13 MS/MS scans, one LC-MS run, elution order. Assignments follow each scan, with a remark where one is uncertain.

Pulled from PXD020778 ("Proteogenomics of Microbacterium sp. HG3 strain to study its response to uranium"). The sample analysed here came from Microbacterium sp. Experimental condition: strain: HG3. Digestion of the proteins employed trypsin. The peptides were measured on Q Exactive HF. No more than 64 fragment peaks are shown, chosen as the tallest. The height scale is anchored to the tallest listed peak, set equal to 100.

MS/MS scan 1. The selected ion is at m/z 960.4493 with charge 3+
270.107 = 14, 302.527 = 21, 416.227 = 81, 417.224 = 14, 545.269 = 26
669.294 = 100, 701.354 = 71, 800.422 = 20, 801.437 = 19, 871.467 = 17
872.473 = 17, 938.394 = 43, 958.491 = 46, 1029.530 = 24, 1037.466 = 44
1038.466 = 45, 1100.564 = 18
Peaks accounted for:
270.107	internal DPG
416.227	y4
545.269	y5
669.294	b7
701.354	y7
800.422	y8
871.467	y9
872.473	y9 iso1
938.394	b10
958.491	y10
1029.530	y11
1037.466	b11
1038.466	b11 iso1
1100.564	y12
Top candidate: GGDRPADPGDVPAGGAGADSGAASAVGVEPGSR via the M+2 peak (fairly high, 90%)
Molecular formula: C116H185N39O47 | Matched intensity: 91% | Cleavages seen: 11 of 32

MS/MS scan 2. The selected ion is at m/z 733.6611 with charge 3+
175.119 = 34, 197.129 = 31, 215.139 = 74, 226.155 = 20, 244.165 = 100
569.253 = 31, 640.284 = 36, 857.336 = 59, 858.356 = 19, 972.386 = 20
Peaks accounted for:
175.119	y1
215.139	a2
569.253	y4
640.284	y5
857.336	y7
Top candidate: ELVM[Oxidation]IHC[Carbamidomethyl]SQLNGC[Carbamidomethyl]AYC[Carbamidomethyl]AR via the M+1 peak (low, 55%)

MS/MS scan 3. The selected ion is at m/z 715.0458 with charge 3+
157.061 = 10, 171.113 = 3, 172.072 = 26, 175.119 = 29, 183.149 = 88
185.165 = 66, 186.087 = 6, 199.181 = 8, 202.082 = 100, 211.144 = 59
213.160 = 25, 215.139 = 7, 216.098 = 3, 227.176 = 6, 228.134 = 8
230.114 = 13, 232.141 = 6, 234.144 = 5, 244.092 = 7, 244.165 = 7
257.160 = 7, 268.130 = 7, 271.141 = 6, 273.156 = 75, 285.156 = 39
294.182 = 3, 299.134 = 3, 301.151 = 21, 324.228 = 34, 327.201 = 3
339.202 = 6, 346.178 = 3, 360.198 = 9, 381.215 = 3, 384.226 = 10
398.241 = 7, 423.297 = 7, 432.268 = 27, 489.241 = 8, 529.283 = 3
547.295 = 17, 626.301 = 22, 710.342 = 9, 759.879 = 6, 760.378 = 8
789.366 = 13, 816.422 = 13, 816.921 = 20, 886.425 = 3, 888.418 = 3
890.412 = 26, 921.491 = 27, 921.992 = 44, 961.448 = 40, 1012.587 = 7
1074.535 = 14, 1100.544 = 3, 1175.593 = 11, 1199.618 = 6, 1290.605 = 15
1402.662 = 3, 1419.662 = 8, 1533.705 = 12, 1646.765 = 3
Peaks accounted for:
175.119	y1
202.082	b3
273.156	a4
285.156	internal NGI
301.151	b4
324.228	internal PIL
423.297	internal VPIL
432.268	y3
529.283	y4-18
547.295	y4
710.342	y13^2
759.879	y14^2
760.378	y14^2 iso1
816.422	y15^2
816.921	y15^2 iso1
888.418	y8-17
921.491	y17^2
921.992	y17^2 iso1
1402.662	y13-17
Top candidate: SGGVPILVTENGIATADDTRR via the M+1 peak (fairly high, 90%)
Molecular formula: C89H152N28O33 | Matched intensity: 44% | Cleavages seen: 8 of 20

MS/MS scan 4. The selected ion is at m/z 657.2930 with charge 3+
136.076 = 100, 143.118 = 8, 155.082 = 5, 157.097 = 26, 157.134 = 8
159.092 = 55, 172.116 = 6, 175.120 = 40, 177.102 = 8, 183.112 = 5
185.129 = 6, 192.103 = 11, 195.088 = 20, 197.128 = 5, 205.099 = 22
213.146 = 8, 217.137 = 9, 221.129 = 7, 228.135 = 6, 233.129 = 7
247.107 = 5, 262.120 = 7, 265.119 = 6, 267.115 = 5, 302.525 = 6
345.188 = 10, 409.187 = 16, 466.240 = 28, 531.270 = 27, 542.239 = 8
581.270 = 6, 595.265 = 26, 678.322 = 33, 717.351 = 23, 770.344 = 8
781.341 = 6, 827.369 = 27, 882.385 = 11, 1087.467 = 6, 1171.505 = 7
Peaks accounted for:
136.076	imm Y
155.082	internal GP
159.092	imm W
175.120	y1
195.088	internal HG
205.099	y3^2
247.107	internal YT-18
265.119	internal YT
345.188	y3-64
409.187	y3
531.270	y4-64
542.239	b5
595.265	y4
717.351	y5-64
770.344	b7
781.341	y5
827.369	b8
882.385	y6
1087.467	b10
Top candidate: AFHGEVEGPYTWWSM[Oxidation]R via the M+1 peak (high, 99%)
Molecular formula: C91H121N23O25S | Matched intensity: 67% | Cleavages seen: 8 of 15

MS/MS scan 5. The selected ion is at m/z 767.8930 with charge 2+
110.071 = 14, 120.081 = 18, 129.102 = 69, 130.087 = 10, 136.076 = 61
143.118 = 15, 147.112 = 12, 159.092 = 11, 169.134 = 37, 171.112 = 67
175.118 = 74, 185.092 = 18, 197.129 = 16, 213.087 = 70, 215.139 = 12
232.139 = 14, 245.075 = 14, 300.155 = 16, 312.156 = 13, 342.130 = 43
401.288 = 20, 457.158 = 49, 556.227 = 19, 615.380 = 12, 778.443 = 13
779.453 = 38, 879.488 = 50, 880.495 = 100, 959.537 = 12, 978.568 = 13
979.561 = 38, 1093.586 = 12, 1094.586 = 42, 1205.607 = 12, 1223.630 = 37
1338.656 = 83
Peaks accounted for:
136.076	imm Y
169.134	a2
175.118	y1
197.129	b2
312.156	b3
342.130	internal PDE
401.288	y3
457.158	internal PDED
556.227	b5
615.380	y5
778.443	y6
779.453	y6 iso1
879.488	y7
880.495	y7 iso1
978.568	y8
1093.586	y9
1094.586	y9 iso1
1205.607	y10-17
Top candidate: VPDEDVTYVDLIR via the M+1 peak (high, 99%)
Molecular formula: C68H108N16O24 | Matched intensity: 54% | Cleavages seen: 9 of 12

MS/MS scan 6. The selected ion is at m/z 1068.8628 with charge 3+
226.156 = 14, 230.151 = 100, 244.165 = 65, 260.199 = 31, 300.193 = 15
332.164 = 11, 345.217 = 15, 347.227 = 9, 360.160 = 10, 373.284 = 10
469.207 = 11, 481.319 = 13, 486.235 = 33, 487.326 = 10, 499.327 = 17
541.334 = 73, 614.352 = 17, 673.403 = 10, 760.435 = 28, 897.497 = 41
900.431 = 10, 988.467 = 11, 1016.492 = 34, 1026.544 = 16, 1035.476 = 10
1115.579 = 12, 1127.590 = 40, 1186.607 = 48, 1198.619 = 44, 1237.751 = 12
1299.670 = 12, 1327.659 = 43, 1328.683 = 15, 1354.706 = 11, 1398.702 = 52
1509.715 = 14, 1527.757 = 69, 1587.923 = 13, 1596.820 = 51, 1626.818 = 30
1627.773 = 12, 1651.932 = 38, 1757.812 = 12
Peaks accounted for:
230.151	internal TK
244.165	y4^2
260.199	y2
300.193	b3
332.164	internal AIM[Oxidation]
360.160	internal MVE
373.284	y3
481.319	b5-18
487.326	y4
499.327	b5
614.352	b6
673.403	y5
760.435	y6
897.497	y7
1016.492	b10
1026.544	y8
1115.579	b11
1127.590	y9
1186.607	b12
1198.619	y10
1299.670	b13
1327.659	y11
1398.702	y12
1509.715	y13-18
1527.757	y13
1626.818	y14
Top candidate: VVTKADGTEDVAIM[Oxidation]MVEAEATEHSWNLIK via the M+1 peak (low, 60%); alternatively VVTKADGTEDVAIMM[Oxidation]VEAEATEHSWNLIK via the M+1 peak (low, 40%)
These differ only in where the modification sits.

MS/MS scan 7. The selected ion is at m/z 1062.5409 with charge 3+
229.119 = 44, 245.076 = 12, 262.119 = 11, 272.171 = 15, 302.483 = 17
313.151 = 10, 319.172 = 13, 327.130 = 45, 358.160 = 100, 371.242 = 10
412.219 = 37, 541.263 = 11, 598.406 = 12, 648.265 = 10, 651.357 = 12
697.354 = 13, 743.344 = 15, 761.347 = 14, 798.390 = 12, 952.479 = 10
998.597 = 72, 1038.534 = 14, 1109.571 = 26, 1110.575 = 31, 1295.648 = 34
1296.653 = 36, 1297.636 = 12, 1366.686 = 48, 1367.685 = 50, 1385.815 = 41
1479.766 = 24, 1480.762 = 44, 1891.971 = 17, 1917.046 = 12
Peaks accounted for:
313.151	internal PSGA
319.172	y3
412.219	internal PSGAV
648.265	b6-18
651.357	y6
761.347	b7-18
1038.534	y11
1109.571	y12
1110.575	y23^2
1295.648	y13
1296.653	y13 iso1
1366.686	y14
1367.685	y14 iso1
1479.766	y15
1480.762	y15 iso1
Top candidate: STFNN[Deamidated]TIVSITDPSGAVIAWASSGGVGFKGSR via the M+1 peak (low, 45%); alternatively STFN[Deamidated]NTIVSITDPSGAVIAWASSGGVGFKGSR via the M+1 peak (low, 40%); alternatively STFNNTIVSITDPSGAVIAWASSGGVGFKGSR via the M+2 peak (very low, 5%)
Either deamidation, or the instrument picked a heavier isotope.

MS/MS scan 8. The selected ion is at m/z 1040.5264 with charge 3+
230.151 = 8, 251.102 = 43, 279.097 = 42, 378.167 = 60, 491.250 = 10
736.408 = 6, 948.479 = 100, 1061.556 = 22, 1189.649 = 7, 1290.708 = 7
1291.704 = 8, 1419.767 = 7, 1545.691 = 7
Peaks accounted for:
230.151	internal TK
251.102	a2
279.097	b2
378.167	b3
491.250	b4
736.408	y6
948.479	y8
1061.556	y9
1189.649	y10
1290.708	y11
1291.704	y11 iso1
1419.767	y12
Top candidate: DYVLLDC[Carbamidomethyl]THLGAEVLETKLPDITEFAR via the M+1 peak (fairly high, 90%)
Molecular formula: C139H220N34O45S | Matched intensity: 98% | Cleavages seen: 9 of 26

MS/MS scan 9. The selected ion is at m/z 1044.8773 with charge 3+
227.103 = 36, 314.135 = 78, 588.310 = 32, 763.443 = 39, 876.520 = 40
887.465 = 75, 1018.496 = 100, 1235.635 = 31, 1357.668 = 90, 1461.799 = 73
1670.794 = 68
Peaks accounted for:
227.103	internal PE
314.135	internal PDT
588.310	y5
887.465	y8
1018.496	y9
1357.668	y12
1461.799	b14
1670.794	y15
Top candidate: LLPPEVQLVLC[Carbamidomethyl]AGAPDTPEIMAEVQEGVR via the M+1 peak (low, 60%)

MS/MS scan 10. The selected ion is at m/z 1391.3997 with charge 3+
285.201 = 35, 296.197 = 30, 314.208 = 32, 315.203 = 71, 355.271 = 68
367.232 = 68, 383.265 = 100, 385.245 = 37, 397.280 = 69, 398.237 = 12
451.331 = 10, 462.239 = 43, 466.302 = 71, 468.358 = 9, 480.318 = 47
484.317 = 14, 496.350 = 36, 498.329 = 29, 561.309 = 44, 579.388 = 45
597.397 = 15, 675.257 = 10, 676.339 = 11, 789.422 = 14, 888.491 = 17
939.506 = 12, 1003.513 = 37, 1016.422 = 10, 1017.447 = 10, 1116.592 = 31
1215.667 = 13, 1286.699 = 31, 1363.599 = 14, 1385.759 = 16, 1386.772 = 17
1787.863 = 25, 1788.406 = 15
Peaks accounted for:
296.197	internal VLT-18
314.208	internal VLT
315.203	y3
355.271	a4
383.265	b4
385.245	internal AVLT
397.280	internal LAVL
398.237	y4-64
462.239	y4
468.358	a5
496.350	b5
561.309	y5
579.388	b6-18
597.397	b6
676.339	y6
789.422	y7
888.491	y8
1003.513	y9
1116.592	y10
1215.667	y11
1286.699	y12
1385.759	y13
1386.772	y13 iso1
Top candidate: VLAVLTPEDFGEQNVQAFGLDKGENIVAVIDVLDVM[Oxidation]PAK via the M+2 peak (low, 60%); alternatively VLAVLTPEDFGEQN[Deamidated]VQAFGLDKGENIVAVIDVLDVM[Oxidation]PAK via the M+1 peak (very low, 10%); alternatively VLAVLTPEDFGEQNVQAFGLDKGEN[Deamidated]IVAVIDVLDVM[Oxidation]PAK via the M+1 peak (very low, 10%)
Either deamidation, or the instrument picked a heavier isotope.

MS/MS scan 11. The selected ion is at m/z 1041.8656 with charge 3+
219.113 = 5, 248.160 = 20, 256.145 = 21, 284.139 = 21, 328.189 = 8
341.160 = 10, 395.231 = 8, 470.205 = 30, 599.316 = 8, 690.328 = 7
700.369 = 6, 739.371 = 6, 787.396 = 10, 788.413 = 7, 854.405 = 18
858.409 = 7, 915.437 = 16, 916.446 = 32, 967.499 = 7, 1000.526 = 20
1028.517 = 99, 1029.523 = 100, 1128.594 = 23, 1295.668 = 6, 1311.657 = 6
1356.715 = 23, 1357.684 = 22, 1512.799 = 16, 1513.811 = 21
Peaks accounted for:
219.113	b2
248.160	y2
256.145	internal PW-28
284.139	internal PW
328.189	internal VDI
341.160	internal PWG
395.231	y3
470.205	internal PWGE
599.316	y5
690.328	b6
700.369	y6
787.396	y7
858.409	b8
915.437	b9
916.446	y8
1000.526	a10
1028.517	b10
1029.523	y9
1128.594	y10
1311.657	b12
1356.715	y12
1512.799	y14
1513.811	y14 iso1
Top candidate: AFAERDPAGLPWGELGVDIVIESTGFFTK via the M+1 peak (high, 99%)
Molecular formula: C145H216N34O43 | Matched intensity: 89% | Cleavages seen: 16 of 28

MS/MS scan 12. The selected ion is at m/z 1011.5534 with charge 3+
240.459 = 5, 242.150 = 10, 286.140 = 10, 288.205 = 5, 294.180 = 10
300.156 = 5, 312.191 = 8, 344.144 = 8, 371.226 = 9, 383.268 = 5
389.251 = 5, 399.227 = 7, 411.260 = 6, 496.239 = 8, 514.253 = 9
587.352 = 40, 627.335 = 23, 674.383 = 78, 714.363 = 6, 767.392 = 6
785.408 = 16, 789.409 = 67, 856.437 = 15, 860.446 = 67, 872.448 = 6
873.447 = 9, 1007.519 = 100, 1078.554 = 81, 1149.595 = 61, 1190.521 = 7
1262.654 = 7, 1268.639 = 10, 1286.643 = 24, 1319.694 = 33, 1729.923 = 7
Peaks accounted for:
242.150	internal GLA
286.140	internal SPT
288.205	y2
294.180	y5^2
300.156	b3
312.191	internal LTP
371.226	internal TLVG
383.268	internal LVGL
389.251	y3
411.260	internal PTLV
587.352	y5
674.383	y6
789.409	y7
860.446	y8
1007.519	y9
1078.554	y10
1149.595	y11
1262.654	y12
1319.694	y13
1729.923	y17
Top candidate: GLELDLSAASELTPTLVGLAAFADSPTTIR via the M+3 peak (fairly high, 90%)
Molecular formula: C134H221N33O46 | Matched intensity: 80% | Cleavages seen: 13 of 29

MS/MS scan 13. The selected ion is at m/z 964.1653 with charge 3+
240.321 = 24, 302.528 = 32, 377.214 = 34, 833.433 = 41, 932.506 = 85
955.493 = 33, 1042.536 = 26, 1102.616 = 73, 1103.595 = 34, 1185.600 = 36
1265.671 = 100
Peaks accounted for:
377.214	y3
833.433	y7
932.506	y8
955.493	b8
1042.536	b9
1102.616	y10
1265.671	y11
Top candidate: DIDRDNILSAAQALEYGIVDQ[Deamidated]VLTTR (fairly high, 85%)
Molecular formula: C124H204N34O45 | Matched intensity: 76% | Cleavages seen: 7 of 25